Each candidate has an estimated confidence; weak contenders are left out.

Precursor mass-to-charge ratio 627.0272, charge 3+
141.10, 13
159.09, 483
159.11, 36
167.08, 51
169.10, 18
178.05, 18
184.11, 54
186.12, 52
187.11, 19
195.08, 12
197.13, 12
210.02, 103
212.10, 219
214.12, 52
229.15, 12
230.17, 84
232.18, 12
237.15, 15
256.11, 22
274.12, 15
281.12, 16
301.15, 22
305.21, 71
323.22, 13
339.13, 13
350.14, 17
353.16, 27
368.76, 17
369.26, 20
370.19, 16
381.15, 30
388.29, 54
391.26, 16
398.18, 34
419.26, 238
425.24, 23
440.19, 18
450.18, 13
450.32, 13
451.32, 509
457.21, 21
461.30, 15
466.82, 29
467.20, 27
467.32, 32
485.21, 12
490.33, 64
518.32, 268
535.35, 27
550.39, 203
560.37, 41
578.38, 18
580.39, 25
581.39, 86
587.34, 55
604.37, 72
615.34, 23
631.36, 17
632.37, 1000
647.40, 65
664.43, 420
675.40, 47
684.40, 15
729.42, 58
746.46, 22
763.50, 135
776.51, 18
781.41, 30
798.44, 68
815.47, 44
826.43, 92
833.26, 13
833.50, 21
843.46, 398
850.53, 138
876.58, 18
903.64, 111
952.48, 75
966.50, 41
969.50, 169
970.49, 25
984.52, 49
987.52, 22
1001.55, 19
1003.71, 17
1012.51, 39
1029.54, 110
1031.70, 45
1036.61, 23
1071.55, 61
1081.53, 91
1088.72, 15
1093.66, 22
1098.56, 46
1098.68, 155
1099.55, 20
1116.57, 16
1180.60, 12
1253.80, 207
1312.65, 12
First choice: [TMTpro]-NVNPNWSVNVK[TMTpro]
Probability correct: 0.99
Other candidates: none in contention
PTMs: a TMTpro tag on the N-terminus and a TMTpro tag on K11; Chemical formula: C72[13C]14H137N19[15N]4O23; Calculated monoisotopic mass: 1878.0609 Da; Precursor error: -0.6 ppm; Intensity explained: 69%; Observed mass: 1878.060 Da; Residues the ladder does not order: none
Interpreted peaks: 632.37: b3; 451.32: y1; 159.09: immonium W; 664.43: y3; 843.46: b5; 518.32: b2; 419.26: b1; 212.10: NP internal; 550.39: y2; 850.53: y5; 763.50: y4; 1029.54: b6; 826.43: b5-NH3; 604.37: a3; 305.21: tag ion; 647.40: y3-NH3; 490.33: a2; 729.42: b4; 184.11: NP-CO internal; 186.12: VN-CO internal; 214.12: VN internal; 1098.56: b7-H2O; 815.47: a5; 1012.51: b6-NH3; 159.11: SV-CO internal; 398.18: PNW internal; 1036.61: y6; 615.34: b3-NH3; 301.15: SVN internal; 256.11: WS-H2O internal; 833.50: y5-NH3; 1099.55: b7-NH3; 1001.55: a6; 187.11: SV internal; 169.10: SV-H2O internal; 391.26: a1; 1116.57: b7; 274.12: WS internal; 1312.65: b9-NH3; 485.21: PNWS internal

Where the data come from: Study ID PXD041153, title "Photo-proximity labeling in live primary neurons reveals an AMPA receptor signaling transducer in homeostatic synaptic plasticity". The origin of the sample is Rattus norvegicus. Recorded for this sample: material: primary neurons. The digest was prepared with trypsin. Mass spectrometer: Orbitrap Exploris 480. Fragments with a clear isotope pattern were recalculated as singly charged ions.